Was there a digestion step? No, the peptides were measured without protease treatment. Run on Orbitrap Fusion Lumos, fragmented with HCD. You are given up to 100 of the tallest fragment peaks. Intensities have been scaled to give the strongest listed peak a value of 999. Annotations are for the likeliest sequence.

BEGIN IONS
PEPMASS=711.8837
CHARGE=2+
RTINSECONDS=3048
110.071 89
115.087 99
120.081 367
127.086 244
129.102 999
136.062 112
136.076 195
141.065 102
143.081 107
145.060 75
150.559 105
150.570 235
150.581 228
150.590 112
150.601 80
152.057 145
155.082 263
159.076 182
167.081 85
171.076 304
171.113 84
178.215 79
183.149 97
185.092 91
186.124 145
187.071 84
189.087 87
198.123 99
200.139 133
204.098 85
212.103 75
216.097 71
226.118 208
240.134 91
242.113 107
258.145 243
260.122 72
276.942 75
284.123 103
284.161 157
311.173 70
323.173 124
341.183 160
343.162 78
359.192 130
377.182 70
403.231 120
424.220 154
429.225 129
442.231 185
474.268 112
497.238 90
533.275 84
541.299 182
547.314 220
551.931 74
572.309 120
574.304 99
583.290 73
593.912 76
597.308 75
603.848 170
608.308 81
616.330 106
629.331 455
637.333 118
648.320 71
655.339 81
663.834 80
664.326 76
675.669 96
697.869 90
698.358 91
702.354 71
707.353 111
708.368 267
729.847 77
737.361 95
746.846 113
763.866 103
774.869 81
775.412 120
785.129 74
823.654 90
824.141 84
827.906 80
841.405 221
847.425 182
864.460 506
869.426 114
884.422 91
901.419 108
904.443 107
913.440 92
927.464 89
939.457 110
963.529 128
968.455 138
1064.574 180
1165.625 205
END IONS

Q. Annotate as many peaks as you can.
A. y2 +NA (204.098), y4 +AK (403.231), y5 +A (474.268), y6 +Y (637.333), y7 +A (708.368), y9 +GV (864.460), y10 +V (963.529), y11 +T (1064.574), y12 +T (1165.625), b2 +TG (159.076), b3 +V (258.145), b4 +T (359.192), b7 +TVG (616.330), y2-NH3 (187.071), y9-NH3 (847.425), y9-NH3++ (424.220), y12-H2O++ (574.304), b2-H2O (141.065), b3-H2O (240.134), b4-H2O (341.183), b5-H2O (442.231), b6-H2O (541.299), int. AYAA (377.182), Y immonium (136.076)

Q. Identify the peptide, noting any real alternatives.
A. TGVTTVGVAYAAKNA (99%)

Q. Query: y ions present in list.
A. y2, y4, y5, y6, y7, y9, y10, y11 and y12.

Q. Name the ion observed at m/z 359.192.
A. m/z 359.192 represents b4, namely the first 4 residues (TGVT), charge 1+.

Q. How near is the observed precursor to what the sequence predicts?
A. m/z (calc) = 711.8830; error = +1.0 ppm.

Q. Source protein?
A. Putative cytochrome b-c1 complex subunit Rieske-like protein 1 (UQCRFS1P1, P0C7P4), residues 127 to 141 (other genes whose proteins hold it: 1).